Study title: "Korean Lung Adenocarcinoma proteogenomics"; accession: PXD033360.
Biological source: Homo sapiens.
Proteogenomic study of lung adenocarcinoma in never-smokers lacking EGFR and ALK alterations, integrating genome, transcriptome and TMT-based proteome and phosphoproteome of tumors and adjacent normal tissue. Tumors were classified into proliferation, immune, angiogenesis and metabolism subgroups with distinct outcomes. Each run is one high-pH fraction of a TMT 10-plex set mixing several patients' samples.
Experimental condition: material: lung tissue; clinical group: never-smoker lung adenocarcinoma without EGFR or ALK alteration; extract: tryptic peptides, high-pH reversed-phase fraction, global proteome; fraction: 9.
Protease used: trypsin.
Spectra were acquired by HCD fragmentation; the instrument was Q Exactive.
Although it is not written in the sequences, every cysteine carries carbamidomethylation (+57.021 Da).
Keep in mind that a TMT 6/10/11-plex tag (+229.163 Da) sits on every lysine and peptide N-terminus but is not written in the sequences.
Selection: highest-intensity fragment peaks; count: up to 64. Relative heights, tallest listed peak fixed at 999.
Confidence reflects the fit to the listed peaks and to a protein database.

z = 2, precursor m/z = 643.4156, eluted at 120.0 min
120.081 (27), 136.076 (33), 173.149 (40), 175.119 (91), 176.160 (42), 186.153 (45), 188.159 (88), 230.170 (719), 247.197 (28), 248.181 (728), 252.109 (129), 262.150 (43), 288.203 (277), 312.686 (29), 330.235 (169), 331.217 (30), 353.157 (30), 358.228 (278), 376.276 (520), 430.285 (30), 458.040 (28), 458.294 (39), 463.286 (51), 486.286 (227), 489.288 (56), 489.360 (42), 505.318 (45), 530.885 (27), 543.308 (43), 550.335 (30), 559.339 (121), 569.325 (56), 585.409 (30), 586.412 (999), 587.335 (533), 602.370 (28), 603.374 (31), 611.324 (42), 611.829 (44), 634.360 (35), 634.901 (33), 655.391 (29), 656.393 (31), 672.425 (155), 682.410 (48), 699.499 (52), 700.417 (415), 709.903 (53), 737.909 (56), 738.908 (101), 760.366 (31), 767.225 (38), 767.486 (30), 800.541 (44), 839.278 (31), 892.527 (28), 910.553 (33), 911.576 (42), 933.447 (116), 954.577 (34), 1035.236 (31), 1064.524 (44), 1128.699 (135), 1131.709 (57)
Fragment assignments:
m/z 376.276: y1 +K
m/z 489.360: y2 +L
m/z 586.412: y3 +P
m/z 699.499: y4 +I
m/z 800.541: y5 +T
m/z 358.228: b1 +Q
m/z 486.286: b2 +Q
m/z 587.335: b3 +T
m/z 700.417: b4 +I
m/z 910.553: b6 +PL
m/z 911.576: y6-NH3
m/z 569.325: b3-H2O
m/z 682.410: b4-H2O
m/z 330.235: a1
m/z 458.294: a2
m/z 559.339: a3
m/z 672.425: a4
m/z 634.901: prec-NH3++
m/z 230.170: tag ion
Assignment: QQTIPLK - 0.99
PTMs: only the fixed ones; Chemical formula: C53[13C]8H106N12[15N]2O15; Mass error: -0.4 ppm; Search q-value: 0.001; Stretches of unproven order: none